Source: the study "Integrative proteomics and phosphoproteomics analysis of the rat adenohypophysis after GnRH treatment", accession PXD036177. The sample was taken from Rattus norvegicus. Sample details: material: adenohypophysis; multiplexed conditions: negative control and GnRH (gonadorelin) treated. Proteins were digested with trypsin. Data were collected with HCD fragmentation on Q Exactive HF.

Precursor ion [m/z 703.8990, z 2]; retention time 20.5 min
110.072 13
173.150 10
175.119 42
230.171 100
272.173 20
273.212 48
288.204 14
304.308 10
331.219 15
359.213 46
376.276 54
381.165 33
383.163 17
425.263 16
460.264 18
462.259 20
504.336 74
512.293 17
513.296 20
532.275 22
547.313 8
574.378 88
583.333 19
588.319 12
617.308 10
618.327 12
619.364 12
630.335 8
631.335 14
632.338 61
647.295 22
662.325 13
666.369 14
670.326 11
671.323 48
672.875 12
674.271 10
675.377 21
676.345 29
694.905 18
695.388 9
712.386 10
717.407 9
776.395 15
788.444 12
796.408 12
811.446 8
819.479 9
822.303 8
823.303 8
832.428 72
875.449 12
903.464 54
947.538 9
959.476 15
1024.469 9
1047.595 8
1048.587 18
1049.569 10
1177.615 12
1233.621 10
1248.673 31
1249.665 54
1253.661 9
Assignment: [TMT6plex]-ETQSLDGAK[TMT6plex] (99%)
Modifications: a TMT 6/10/11-plex tag on the N-terminus and a TMT 6/10/11-plex tag on K9; Chemical formula: C54[13C]8H105N13[15N]2O21; Theoretical neutral mass: 1405.7819 Da; Precursor mass error: +1.1 ppm; Bond coverage: 6 of 8; Neutral mass: 1405.783 Da; Residues whose order the peaks leave open: S4-L5, G7-A8
Peak annotations: 230.171 intact tag, 504.336 y3, 376.276 y1, 903.464 b6, 359.213 b1, 460.264 b2, 1048.587 y8, 331.219 a1, 788.444 b5, 588.319 b3, 619.364 y4, 695.388 prec-17^2, 819.479 y6, 947.538 y7